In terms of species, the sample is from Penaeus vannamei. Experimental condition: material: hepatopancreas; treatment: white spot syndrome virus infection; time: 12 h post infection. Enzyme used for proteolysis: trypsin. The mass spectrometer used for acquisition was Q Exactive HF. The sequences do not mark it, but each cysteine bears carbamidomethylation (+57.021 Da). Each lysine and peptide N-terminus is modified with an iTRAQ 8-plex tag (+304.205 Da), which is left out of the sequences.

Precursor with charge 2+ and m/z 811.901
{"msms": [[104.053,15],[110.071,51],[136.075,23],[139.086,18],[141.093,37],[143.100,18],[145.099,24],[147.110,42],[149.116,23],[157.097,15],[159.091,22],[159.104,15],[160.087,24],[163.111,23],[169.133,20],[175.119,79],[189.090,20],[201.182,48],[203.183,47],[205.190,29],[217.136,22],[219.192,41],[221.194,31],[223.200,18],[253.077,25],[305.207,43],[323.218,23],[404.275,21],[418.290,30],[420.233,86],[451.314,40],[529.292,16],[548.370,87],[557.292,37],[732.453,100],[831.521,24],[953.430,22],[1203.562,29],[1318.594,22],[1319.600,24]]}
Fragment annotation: y1 (175.12); y7 (953.43); y9 (1203.56); b1 (420.23); b2 (557.29); a2 (529.29); Imm-H (110.07); Imm-Y (136.08); Imm-W (159.09)
Best candidate: DHIGWAWYDR
Reliability: high
Modifications: only the fixed ones; Elemental formula: C69[13C]7H103N20[15N]O19; Explained intensity: 27%; Cleavages seen: 4 of 9; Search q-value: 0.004